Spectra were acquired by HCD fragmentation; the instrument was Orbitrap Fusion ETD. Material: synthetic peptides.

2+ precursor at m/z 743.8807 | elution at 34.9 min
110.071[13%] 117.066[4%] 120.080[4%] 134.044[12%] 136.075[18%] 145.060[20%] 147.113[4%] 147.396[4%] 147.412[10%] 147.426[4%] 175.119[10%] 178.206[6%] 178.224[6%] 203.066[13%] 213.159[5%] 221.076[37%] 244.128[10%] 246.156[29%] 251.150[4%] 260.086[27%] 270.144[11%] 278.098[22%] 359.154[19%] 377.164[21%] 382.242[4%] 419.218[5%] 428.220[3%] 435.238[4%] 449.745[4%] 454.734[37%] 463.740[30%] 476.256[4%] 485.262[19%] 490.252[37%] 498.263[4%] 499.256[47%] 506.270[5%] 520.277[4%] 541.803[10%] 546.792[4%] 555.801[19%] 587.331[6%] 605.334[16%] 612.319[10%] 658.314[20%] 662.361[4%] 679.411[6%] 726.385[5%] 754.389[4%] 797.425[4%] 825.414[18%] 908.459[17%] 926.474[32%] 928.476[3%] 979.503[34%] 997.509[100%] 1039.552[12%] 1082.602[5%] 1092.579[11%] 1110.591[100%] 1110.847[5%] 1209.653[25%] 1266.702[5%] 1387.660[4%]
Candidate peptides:
- APLHSVGYTALVGSD	0.99
Theoretical neutral mass: 1485.7464 Da | Mass error: +0.3 ppm | Explained intensity: 78% | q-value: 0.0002 | Measured neutral mass: 1485.747 Da | Termini: one end was not made by the enzyme
Assignments: 110.071 = imm(H) | 117.066 = int GS-CO | 134.044 = y1 | 136.075 = imm(Y) | 145.060 = int GS | 203.066 = y2-H2O | 213.159 = int LV | 221.076 = y2 | 244.128 = int SVG | 251.150 = int LH | 260.086 = y3-H2O | 278.098 = y3 | 359.154 = y4-H2O | 377.164 = y4 | 435.238 = int PLHS | 454.734 = b9-H2O++ | 463.740 = b9++ | 490.252 = y5 | 499.256 = b10++ | 506.270 = b5 | 546.792 = b11-H2O++ | 555.801 = b11++ | 587.331 = b6-H2O | 605.334 = b6 | 662.361 = b7 | 797.425 = a8 | 825.414 = b8 | 908.459 = b9-H2O | 926.474 = b9 | 979.503 = b10-H2O | 997.509 = b10 | 1082.602 = a11 | 1092.579 = b11-H2O | 1110.591 = b11 | 1209.653 = b12 | 1266.702 = b13